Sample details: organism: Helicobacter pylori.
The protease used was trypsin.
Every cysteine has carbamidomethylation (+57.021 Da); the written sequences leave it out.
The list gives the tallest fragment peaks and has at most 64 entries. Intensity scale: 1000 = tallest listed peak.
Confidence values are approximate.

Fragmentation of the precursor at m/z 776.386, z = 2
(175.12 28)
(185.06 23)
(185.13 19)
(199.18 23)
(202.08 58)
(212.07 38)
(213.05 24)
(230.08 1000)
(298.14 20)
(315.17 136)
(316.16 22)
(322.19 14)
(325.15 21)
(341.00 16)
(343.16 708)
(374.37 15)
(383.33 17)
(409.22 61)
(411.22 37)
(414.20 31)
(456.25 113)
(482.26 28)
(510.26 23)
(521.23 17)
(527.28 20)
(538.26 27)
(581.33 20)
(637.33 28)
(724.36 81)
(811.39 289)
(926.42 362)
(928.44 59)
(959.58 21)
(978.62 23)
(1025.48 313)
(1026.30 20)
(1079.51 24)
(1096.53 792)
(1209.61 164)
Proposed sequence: DNLIAVDSSVESFR
How sure: 99%
Competing matches: none in contention
Modified residues: none | Calculated mass: 1550.7577 Da | Share of listed intensity explained: 92% | Bonds covered: 12 of 13 | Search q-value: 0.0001 | Protein: Cag pathogenicity island protein (cagA, Q8KZI5) | Neutral mass: 1550.757 Da | Order taken from the database: D1-N2
Assigned peaks: 175.12 = y1, 185.13 = internal-IA, 202.08 = a2, 212.07 = b2-18, 213.05 = b2-17, 230.08 = b2, 315.17 = a3, 322.19 = y2, 325.15 = b3-18, 343.16 = b3, 409.22 = y3, 456.25 = b4, 510.26 = b5-17, 521.23 = y4-17, 527.28 = b5, 538.26 = y4, 637.33 = y5, 724.36 = y6, 811.39 = y7, 926.42 = y8, 1025.48 = y9, 1096.53 = y10, 1209.61 = y11